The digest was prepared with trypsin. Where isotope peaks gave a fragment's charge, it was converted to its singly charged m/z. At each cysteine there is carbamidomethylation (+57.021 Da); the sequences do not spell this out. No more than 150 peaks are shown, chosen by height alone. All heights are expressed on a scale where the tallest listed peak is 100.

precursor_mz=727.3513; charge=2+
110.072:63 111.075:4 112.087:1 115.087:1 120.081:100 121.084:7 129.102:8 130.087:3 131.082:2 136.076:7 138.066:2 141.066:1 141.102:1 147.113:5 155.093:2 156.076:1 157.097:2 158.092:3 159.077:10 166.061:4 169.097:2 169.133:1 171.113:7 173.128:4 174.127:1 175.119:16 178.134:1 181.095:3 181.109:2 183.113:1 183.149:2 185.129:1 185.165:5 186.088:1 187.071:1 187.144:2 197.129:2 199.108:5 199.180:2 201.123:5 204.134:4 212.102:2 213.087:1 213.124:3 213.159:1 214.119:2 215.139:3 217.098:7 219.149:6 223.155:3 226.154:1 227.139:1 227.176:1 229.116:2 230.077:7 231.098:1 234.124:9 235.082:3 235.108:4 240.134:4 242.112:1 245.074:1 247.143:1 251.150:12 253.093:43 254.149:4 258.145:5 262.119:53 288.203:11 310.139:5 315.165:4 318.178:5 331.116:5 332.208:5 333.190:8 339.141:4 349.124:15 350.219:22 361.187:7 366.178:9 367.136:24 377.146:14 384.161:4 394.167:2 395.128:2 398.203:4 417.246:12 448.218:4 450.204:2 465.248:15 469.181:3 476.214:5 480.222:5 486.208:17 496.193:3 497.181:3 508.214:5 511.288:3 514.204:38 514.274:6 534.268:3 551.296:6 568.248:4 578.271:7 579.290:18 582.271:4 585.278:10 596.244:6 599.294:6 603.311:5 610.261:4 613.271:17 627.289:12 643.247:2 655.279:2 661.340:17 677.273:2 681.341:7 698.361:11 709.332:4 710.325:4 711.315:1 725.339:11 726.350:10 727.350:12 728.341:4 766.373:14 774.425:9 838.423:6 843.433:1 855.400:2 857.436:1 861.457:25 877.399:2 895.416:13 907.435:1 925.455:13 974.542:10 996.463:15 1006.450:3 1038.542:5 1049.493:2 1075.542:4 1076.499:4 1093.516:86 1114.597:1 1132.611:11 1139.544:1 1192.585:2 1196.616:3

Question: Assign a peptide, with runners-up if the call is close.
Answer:
1. GGFVPTEYADELR (very high)

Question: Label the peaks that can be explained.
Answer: R-17 immonium 112.09 | F immonium 120.08 | F immonium 13C 121.08 | Y immonium 136.08 | y1-17 158.09 | y1 175.12 | a3 234.12 | b3 262.12 | y2 288.20 | a4 333.19 | b4 361.19 | y3 417.25 | y5 603.31 | precursor(2+) 727.35 | y6 766.37 | y7-18 877.40 | y7 895.42 | y8 996.46 | y9-17 1076.50 | y9 1093.52 | y10 1192.59

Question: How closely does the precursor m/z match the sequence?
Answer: Calculated m/z 727.3515 implies an error of -0.3 ppm.